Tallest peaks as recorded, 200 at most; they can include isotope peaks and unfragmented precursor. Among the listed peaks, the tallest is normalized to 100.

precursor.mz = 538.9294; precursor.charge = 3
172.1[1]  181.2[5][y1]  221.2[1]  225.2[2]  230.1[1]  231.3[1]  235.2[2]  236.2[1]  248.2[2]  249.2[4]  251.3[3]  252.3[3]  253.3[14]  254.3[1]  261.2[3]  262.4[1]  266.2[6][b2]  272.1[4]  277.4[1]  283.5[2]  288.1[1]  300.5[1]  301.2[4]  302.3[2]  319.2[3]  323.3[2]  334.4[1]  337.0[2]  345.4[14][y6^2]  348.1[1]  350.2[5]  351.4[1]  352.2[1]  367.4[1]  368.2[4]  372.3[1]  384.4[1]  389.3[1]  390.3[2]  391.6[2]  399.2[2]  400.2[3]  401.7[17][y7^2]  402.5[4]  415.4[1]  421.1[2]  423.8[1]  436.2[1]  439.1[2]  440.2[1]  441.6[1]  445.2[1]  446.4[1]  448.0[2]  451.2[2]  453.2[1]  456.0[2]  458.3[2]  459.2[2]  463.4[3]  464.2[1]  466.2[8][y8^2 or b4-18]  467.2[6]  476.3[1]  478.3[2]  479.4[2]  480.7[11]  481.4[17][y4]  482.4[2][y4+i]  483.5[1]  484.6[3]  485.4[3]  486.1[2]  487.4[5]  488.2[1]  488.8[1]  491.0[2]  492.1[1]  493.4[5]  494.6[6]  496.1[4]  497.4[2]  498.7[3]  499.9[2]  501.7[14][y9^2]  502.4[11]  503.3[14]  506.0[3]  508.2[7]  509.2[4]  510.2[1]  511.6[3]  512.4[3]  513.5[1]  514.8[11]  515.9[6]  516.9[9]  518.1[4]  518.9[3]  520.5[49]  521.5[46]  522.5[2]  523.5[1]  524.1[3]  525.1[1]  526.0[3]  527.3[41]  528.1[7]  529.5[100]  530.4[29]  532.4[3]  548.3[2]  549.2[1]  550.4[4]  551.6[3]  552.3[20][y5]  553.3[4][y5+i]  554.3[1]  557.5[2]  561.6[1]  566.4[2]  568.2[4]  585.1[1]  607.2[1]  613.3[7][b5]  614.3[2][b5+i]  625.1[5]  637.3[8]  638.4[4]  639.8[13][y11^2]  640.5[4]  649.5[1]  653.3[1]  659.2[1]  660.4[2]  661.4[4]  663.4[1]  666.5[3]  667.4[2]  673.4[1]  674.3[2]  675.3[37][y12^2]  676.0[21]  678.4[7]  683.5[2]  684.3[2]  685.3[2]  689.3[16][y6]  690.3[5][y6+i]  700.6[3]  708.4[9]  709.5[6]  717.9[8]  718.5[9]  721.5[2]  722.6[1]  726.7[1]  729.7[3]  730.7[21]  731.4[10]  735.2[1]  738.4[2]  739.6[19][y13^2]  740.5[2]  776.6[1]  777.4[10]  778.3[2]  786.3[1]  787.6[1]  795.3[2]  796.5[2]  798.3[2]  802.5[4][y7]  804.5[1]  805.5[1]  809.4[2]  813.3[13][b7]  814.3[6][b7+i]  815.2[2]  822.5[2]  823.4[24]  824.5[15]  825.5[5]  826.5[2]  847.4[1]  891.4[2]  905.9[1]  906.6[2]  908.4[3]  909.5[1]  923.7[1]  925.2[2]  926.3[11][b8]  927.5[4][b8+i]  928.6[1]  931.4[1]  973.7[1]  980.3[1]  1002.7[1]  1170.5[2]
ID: HQAFEAELHANADR(+6) [confident, 99%]
Modifications: a heavy SILAC label on R14; Elemental formula: C62[13C]6H101N23O23; Bond coverage: 9 of 13; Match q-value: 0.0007; Source protein: Spectrin alpha chain, non-erythrocytic 1 (Sptan1, P16546); Location: 1592-1605; Organism: Mus musculus

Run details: The sample was taken from Mus musculus. Conditions of this sample: strain: TtT/GF; material: cultured cells; silac mix: vehicle (light) and TGFβ (heavy); fraction: fraction 7. Enzyme: trypsin. Acquired on LTQ Orbitrap. MS2 resolution: low (0.5 m/z tolerance).